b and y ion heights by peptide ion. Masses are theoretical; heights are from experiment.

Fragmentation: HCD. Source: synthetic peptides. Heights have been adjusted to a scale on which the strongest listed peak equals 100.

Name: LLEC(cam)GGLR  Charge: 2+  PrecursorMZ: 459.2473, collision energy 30
{804.403, 33%} <y(7)>;{691.319, 100%} <y(6)>;{562.277, 43%} <y(5)>;{402.705, 5%} <y(7)^2>;{402.246, 20%} <y(4)>;
{345.224, 4%} <y(3)>;{288.203, 3%} <y(2)>;{227.175, 31%} <b(2)>;{175.119, 8%} <y(1)>

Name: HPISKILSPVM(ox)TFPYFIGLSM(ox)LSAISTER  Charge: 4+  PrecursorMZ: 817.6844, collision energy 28
{1280.651, 15%} <y(12)>;{1196.626, 8%} <b(21)^2>;{1110.546, 27%} <y(10)>;{1079.592, 9%} <b(19)^2>;{1023.050, 34%} <b(18)^2>;
{994.539, 16%} <b(17)^2>;{974.498, 7%} <y(17)^2>;{937.997, 57%} <b(16)^2>;{900.964, 4%} <y(16)^2>;{888.471, 6%} <b(24)^3>;
{876.479, 52%} <y(8)>;{864.463, 50%} <b(15)^2>;{852.437, 6%} <y(15)^2>;{763.394, 100%} <y(7)>;{749.075, 7%} <b(20)^3>;
{734.405, 39%} <b(13)^2>;{697.371, 6%} <y(13)^2>;{682.369, 13%} <b(18)^3>;{676.362, 43%} <y(6)>;{663.362, 6%} <b(17)^3>;
{660.871, 7%} <b(12)^2>;{625.667, 13%} <b(16)^3>;{612.319, 4%} <y(11)^2>;{610.347, 5%} <b(11)^2>;{605.325, 31%} <y(5)>;
{555.777, 5%} <y(10)^2>;{536.829, 4%} <b(10)^2>;{512.261, 4%} <y(9)^2>;{492.241, 50%} <y(4)>;{489.939, 4%} <b(13)^3>;
{405.209, 11%} <y(3)>;{348.203, 6%} <b(3)>;{304.162, 4%} <y(2)>;{235.119, 11%} <b(2)>;{175.119, 23%} <y(1)>

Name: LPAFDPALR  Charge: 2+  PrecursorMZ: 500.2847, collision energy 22
{886.478, 5%} <y(8)>;{789.425, 24%} <y(7)>;{718.388, 9%} <y(6)>;{571.320, 10%} <y(5)>;{544.277, 10%} <b(5)>;
{456.293, 17%} <y(4)>;{443.743, 100%} <y(8)^2>;{429.250, 3%} <b(4)>;{395.216, 2%} <y(7)^2>;{282.181, 7%} <b(3)>;
{211.144, 12%} <b(2)>

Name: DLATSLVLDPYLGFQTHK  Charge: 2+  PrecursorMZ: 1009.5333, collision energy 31
{1530.832, 8%} <y(13)>;{1417.747, 25%} <y(12)>;{1318.679, 47%} <y(11)>;{1205.595, 34%} <y(10)>;{1090.568, 100%} <y(9)>;
{993.515, 6%} <y(8)>;{830.452, 11%} <y(7)>;{717.368, 17%} <y(6)>;{700.388, 16%} <b(7)>;{601.319, 14%} <b(6)>;
{545.788, 4%} <y(9)^2>;{513.278, 5%} <y(4)>;{488.235, 6%} <b(5)>;{401.203, 12%} <b(4)>;{300.155, 20%} <b(3)>;
{229.118, 14%} <b(2)>;{147.113, 4%} <y(1)>

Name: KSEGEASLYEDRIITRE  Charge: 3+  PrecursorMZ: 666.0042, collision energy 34
{1209.527, 1%} <b(11)>;{965.457, 1%} <b(9)>;{934.455, 100%} <y(16)^2>;{902.505, 1%} <y(7)>;{890.939, 40%} <y(15)^2>;
{846.926, 1%} <b(15)^2>;{826.418, 49%} <y(14)^2>;{802.394, 3%} <b(8)>;{797.907, 8%} <y(13)^2>;{796.402, 1%} <b(14)^2>;
{787.478, 5%} <y(6)>;{739.860, 1%} <b(13)^2>;{733.386, 29%} <y(12)^2>;{697.867, 12%} <y(11)^2>;{689.310, 2%} <b(7)>;
{683.318, 1%} <b(12)^2>;{654.351, 7%} <y(10)^2>;{631.377, 6%} <y(5)>;{602.278, 2%} <b(6)>;{597.809, 6%} <y(9)^2>;
{531.241, 2%} <b(5)>;{518.293, 6%} <y(4)>;{516.278, 2%} <y(8)^2>;{451.756, 23%} <y(7)^2>;{405.209, 6%} <y(3)>;
{402.198, 1%} <b(4)>;{394.243, 34%} <y(6)^2>;{345.177, 4%} <b(3)>;{304.162, 3%} <y(2)>;{216.134, 12%} <b(2)>;
{173.092, 1%} <b(3)^2>;{148.060, 4%} <y(1)>